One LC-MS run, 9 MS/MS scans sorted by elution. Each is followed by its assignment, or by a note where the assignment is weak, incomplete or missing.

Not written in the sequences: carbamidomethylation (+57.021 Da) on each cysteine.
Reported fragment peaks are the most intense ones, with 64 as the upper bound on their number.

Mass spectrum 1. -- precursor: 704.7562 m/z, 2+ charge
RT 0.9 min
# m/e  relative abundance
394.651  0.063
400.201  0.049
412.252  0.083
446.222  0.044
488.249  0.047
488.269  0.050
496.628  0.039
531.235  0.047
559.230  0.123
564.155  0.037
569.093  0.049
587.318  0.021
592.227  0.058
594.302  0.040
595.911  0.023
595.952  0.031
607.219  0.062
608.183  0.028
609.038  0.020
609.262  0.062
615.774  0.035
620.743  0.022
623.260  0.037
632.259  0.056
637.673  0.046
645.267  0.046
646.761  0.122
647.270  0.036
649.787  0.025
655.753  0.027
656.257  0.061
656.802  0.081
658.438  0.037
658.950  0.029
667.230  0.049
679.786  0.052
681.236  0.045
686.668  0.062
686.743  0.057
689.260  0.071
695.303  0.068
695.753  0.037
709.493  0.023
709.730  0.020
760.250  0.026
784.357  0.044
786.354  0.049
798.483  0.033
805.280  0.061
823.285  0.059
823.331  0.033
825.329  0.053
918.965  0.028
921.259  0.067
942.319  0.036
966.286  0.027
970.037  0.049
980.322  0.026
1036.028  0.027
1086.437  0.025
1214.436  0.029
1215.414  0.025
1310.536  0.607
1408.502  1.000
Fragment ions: 488.249 -> y4 | 980.322 -> y8 | 1214.436 -> y10 | 667.230 -> b6 | 921.259 -> b8 | 823.285 -> b8-H3PO4 | 695.753 -> p-H2O++
Assignment: GHPHS[Phospho]ASS[Phospho]PSER
Chance of being right: 70%
Close rivals: GHPHS[Phospho]AS[Phospho]SPSER, probability 10%; GHPHSAS[Phospho]S[Phospho]PSER, probability 10%

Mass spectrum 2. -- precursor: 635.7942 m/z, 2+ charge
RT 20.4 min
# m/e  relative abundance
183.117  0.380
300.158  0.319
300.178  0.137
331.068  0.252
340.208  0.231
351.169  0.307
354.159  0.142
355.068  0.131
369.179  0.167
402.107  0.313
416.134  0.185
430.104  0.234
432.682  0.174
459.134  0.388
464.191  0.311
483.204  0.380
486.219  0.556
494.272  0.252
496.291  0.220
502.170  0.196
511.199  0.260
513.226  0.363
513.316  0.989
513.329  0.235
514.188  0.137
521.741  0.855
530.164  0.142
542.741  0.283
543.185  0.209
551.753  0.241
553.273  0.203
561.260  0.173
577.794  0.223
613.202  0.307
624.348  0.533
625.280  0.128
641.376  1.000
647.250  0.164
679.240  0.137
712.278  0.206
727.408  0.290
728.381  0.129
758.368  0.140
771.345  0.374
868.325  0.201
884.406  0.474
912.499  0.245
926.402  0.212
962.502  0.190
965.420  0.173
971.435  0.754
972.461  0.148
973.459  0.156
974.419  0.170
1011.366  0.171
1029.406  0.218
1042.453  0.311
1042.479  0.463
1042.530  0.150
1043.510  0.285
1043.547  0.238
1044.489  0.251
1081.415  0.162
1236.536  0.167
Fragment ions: 513.316 -> y4 | 641.376 -> y5 | 884.406 -> y6 | 971.435 -> y7 | 486.219 -> y7++ | 1042.479 -> y8 | 521.741 -> y8++ | 300.158 -> b3 | 496.291 -> y4-NH3 | 624.348 -> y5-NH3 | 513.226 -> y8-NH3++ | 369.179 -> b4-H2O | 402.107 -> internal-ASY[Phospho] | 530.164 -> internal-ASY[Phospho]Q
Assignment: EVASY[Phospho]QPLQR
Chance of being right: 99%
Close rivals: none in contention
Formula: C52H84N15O20P

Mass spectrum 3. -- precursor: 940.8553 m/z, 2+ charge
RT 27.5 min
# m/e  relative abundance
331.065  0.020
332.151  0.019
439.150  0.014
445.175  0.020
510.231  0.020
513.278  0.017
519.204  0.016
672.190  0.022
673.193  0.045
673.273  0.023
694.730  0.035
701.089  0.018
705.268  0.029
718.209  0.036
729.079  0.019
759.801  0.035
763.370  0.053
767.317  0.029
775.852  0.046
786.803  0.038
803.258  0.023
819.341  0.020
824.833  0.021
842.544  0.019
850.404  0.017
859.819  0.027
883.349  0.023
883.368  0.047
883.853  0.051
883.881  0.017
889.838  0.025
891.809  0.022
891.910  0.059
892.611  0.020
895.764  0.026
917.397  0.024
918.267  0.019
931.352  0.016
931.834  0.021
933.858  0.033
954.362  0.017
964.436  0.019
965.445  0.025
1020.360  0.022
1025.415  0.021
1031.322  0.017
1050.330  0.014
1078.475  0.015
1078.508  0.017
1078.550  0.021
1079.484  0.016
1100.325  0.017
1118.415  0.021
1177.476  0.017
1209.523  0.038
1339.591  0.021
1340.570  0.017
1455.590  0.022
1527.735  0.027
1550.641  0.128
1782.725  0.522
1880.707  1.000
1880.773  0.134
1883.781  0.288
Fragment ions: 763.370 -> y6 | 850.404 -> y7 | 964.436 -> y8 | 1078.475 -> y9 | 1209.523 -> y10 | 1550.641 -> y13 | 331.065 -> b2 | 672.190 -> b5 | 1031.322 -> b8 | 767.317 -> y13-NH3++ | 445.175 -> b4-H3PO4 | 705.268 -> b6-H3PO4 | 1020.360 -> b9-H3PO4 | 1100.325 -> b9-H2O | 931.834 -> p-H2O++ | 1880.707 -> p | 1079.484 -> y9 13C
Assignment: YS[Phospho]PDEMNNSPNFEEK
Chance of being right: 80%
Close rivals: Y[Phospho]SPDEMNNSPNFEEK, probability 10%

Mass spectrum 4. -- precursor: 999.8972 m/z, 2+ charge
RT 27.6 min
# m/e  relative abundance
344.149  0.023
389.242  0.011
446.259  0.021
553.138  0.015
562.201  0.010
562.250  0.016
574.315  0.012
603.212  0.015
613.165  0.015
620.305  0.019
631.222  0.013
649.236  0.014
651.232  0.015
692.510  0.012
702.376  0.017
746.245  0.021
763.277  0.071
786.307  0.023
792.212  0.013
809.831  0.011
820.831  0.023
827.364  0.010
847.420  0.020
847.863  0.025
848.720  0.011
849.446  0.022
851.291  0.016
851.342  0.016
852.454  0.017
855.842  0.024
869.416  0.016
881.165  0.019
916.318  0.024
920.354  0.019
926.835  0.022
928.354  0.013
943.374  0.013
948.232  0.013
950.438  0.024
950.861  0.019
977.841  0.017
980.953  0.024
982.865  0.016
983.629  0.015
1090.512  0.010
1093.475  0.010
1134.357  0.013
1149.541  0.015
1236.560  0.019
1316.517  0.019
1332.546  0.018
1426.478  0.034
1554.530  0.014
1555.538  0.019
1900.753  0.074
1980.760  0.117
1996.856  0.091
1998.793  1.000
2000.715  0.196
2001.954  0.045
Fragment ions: 446.259 -> y4 | 574.315 -> y5 | 702.376 -> y6 | 849.446 -> y7 | 855.842 -> y14++ | 763.277 -> b7 | 1332.546 -> y11-H2O | 631.222 -> b6-H2O | 746.245 -> b7-NH3 | 1998.793 -> p
Assignment: NSSACENS[Phospho]GYFQQLEGK
Chance of being right: 50%
Close rivals: NSSACENSGY[Phospho]FQQLEGK, probability 35%

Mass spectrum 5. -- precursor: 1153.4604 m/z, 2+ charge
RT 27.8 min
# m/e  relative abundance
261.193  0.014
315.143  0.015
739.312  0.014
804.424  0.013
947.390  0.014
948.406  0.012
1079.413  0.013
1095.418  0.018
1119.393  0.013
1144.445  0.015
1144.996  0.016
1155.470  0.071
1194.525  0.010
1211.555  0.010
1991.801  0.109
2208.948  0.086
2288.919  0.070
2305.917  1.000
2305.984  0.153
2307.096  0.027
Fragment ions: 804.424 -> y8 | 1211.555 -> y11 | 1991.801 -> y17 | 315.143 -> b2 | 1194.525 -> y11-NH3 | 947.390 -> y17-H3PO4++ | 739.312 -> b6-H3PO4 | 1144.445 -> p-H2O++ | 2305.917 -> p
Assignment: WQPDT[Phospho]EEEYEDSSGNVVNK
Chance of being right: 60%
Close rivals: anything else, probability 40%

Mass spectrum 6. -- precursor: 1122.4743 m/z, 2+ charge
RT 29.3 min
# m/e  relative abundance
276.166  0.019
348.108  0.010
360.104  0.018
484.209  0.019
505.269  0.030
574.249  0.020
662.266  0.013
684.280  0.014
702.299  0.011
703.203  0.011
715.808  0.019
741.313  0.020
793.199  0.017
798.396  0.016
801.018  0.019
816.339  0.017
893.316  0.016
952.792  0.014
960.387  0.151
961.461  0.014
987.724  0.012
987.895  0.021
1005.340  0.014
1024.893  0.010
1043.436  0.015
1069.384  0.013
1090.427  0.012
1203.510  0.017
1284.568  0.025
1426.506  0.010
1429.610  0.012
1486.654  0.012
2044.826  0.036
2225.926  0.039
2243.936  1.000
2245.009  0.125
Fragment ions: 276.166 -> y2 | 505.269 -> y5 | 960.387 -> y8 | 702.299 -> b7 | 816.339 -> b9 | 1284.568 -> b13 | 684.280 -> b7-H2O | 741.313 -> b8-H2O | 2243.936 -> p
Assignment: SLAADDEGGPELEPDY[Phospho]GTATR
Chance of being right: 85%
Close rivals: SLAADDEGGPELEPDYGT[Phospho]ATR, probability 5%
Formula: C90H139N24O41P

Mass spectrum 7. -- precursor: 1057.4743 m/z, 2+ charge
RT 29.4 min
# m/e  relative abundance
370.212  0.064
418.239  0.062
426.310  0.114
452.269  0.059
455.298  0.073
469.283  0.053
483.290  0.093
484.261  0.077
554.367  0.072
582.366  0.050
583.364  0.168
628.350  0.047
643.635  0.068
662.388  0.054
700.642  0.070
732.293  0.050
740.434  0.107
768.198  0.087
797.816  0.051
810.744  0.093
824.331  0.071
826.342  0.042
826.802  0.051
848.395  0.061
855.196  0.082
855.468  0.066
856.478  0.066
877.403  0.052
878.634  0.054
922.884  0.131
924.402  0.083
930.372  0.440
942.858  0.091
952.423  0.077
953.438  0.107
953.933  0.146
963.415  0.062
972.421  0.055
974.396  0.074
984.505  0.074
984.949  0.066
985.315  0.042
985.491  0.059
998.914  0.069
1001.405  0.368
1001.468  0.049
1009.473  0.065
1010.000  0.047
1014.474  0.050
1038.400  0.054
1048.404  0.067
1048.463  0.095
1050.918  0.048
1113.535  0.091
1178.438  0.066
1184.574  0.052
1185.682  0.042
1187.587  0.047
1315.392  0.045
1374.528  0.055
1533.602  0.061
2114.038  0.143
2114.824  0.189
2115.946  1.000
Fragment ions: 418.239 -> y4 | 930.372 -> y8 | 1001.405 -> y9 | 1374.528 -> y12 | 922.884 -> y17++ | 972.421 -> y18++ | 469.283 -> b5 | 582.366 -> b6 | 740.434 -> b8 | 855.468 -> b9 | 984.505 -> b10 | 1113.535 -> b11 | 1184.574 -> b12 | 963.415 -> y18-H2O++ | 554.367 -> a6 | 1048.463 -> p-H2O++ | 856.478 -> b9 13C
Assignment: VAVQAISADEEAPDY[Phospho]GSGVR
Chance of being right: 95%
Close rivals: none in contention
Formula: C86H137N24O36P

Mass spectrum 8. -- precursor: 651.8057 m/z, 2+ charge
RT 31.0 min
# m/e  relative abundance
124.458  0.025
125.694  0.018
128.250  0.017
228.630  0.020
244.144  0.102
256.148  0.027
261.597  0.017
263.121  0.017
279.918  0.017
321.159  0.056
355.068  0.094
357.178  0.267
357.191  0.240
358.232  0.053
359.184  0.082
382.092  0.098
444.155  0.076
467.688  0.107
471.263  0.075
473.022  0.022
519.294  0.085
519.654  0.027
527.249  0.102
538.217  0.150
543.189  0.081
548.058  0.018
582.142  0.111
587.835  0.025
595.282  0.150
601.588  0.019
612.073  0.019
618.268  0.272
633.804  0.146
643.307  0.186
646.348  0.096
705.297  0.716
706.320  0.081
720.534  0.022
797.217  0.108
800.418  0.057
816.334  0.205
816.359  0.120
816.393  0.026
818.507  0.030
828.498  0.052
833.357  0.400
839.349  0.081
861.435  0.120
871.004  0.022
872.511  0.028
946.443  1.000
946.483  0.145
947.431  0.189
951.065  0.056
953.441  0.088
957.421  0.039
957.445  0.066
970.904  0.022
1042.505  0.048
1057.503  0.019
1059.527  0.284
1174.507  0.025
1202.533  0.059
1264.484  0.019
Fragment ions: 618.268 -> y4 | 705.297 -> y5 | 833.357 -> y6 | 946.443 -> y7 | 1059.527 -> y8 | 357.178 -> b3 | 244.144 -> y2-H2O | 816.334 -> y6-NH3 | 1042.505 -> y8-NH3 | 444.155 -> internal-SY[Phospho]L
Assignment: NEIIQSY[Phospho]LSR
Chance of being right: 99%
Close rivals: none in contention
Formula: C53H88N15O21P

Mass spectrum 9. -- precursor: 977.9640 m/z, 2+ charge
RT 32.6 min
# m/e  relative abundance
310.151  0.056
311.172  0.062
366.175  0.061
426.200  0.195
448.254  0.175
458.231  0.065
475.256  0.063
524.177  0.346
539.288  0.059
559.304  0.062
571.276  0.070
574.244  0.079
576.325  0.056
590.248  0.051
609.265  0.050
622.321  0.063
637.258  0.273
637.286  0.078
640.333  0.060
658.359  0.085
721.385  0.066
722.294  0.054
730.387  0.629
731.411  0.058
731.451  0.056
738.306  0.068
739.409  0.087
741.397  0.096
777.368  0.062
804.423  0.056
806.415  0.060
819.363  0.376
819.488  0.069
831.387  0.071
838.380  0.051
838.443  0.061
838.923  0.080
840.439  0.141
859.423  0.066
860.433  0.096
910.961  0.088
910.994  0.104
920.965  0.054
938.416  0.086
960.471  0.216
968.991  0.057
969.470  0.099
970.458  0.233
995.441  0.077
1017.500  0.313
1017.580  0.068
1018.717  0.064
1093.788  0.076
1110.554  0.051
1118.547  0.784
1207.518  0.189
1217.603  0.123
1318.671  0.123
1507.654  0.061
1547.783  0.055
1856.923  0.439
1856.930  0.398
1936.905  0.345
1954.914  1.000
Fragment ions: 448.254 -> y4 | 730.387 -> y7 | 859.423 -> y8 | 960.471 -> y9 | 1017.500 -> y10 | 1118.547 -> y11 | 1217.603 -> y12 | 1318.671 -> y13 | 524.177 -> b4 | 637.258 -> b5 | 738.306 -> b6 | 938.416 -> b8 | 995.441 -> b9 | 1507.654 -> b14 | 311.172 -> b3-H3PO4 | 426.200 -> b4-H3PO4 | 539.288 -> b5-H3PO4 | 640.333 -> b6-H3PO4 | 739.409 -> b7-H3PO4 | 819.363 -> b7-H2O | 840.439 -> b8-H3PO4 | 1207.518 -> b11-H2O | 609.265 -> a5 | 1954.914 -> p
Assignment: S[Phospho]IQDLTVTGTEPGQVSSR
Chance of being right: 99%
Close rivals: none in contention
Formula: C77H132N23O34P

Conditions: Species: Homo sapiens. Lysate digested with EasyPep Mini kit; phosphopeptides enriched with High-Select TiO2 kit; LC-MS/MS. Experimental condition: strain: HEK293T; material: cell lysate; extract: TiO2 phosphopeptide enrichment. Enzymatic digestion was performed using trypsin.